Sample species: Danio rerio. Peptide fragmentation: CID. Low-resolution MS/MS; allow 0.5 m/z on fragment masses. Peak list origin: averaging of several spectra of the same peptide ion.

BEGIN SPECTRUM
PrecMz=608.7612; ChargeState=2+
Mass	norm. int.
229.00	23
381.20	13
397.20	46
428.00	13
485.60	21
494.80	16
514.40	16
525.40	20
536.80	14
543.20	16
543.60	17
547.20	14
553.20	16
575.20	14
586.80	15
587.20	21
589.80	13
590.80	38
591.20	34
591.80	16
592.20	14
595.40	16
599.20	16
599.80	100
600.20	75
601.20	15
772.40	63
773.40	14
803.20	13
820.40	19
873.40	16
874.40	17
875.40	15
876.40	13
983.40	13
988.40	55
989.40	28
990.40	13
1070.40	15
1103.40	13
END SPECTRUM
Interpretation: LDDTC(cam)SQYSK (0.99)
PTMs: carbamidomethylation on C5 | Formula: C49H77N13O21S | Calculated mass: 1215.5078 Da | Backbone bonds with an ion: 8 of 9 | Residues the ladder does not order: C5-S6
Fragment annotation: y3 = 397.20, y4 = 525.40, y6 = 772.40, y7 = 873.40, y8 = 988.40, y8^2+ = 494.80, y9 = 1103.40, b2 = 229.00, b7 = 820.40, b8 = 983.40, b9 = 1070.40, b5-H2O = 587.20, b7-NH3 = 803.20, precursor-H2O^2+ = 599.80, y6 isotope = 773.40, y8 isotope = 989.40